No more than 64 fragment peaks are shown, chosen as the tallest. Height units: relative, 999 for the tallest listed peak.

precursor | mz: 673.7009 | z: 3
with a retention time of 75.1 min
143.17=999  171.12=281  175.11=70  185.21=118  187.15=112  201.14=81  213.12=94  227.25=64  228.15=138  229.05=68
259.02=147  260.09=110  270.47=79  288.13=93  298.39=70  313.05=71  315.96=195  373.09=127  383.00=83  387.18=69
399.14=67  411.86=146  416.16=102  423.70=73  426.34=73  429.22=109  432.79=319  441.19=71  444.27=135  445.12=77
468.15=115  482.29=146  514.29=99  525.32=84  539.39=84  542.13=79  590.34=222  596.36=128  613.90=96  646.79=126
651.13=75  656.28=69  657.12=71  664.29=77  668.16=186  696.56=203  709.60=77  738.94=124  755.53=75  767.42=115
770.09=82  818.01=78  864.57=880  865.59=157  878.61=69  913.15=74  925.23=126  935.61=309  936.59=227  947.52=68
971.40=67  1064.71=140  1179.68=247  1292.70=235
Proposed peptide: AVGSDIAIIDEAPATLGHLR 0.99
Modified residues: none
Theoretical neutral mass: 2018.0797 Da
Share of listed intensity explained: 61%
Bond coverage: 15 of 19
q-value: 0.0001
Observed mass: 2018.081 Da
Residues whose order the peaks leave open: A1-V2, S4-I6, A7-I8
Fragment annotation:
143.17  a2
171.12  b2
175.11  y1
213.12  y3^2
228.15  b3
288.13  y2
298.39  y5^2
432.79  y8^2
482.29  y4
525.32  b6-18
590.34  y11^2
596.36  b7-18
646.79  y12^2
696.56  y6
709.60  b8-18
738.94  y14^2
767.42  y7
864.57  y8
865.59  y8 M+1
925.23  y18^2
935.61  y9
936.59  y9 M+1
1064.71  y10
1179.68  y11
1292.70  y12

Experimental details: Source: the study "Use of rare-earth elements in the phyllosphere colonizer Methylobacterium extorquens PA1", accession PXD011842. The sample was prepared from Methylorubrum extorquens PA1. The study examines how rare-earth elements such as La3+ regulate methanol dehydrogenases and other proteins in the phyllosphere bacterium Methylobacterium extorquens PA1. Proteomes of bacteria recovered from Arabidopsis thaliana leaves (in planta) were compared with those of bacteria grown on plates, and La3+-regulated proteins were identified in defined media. The sample: strain: PA1; material: bacterial cells. Peptides were produced with trypsin as the protease. The instrument was Orbitrap Fusion, and the fragmentation method was HCD. Fragment tolerance: 0.5 m/z.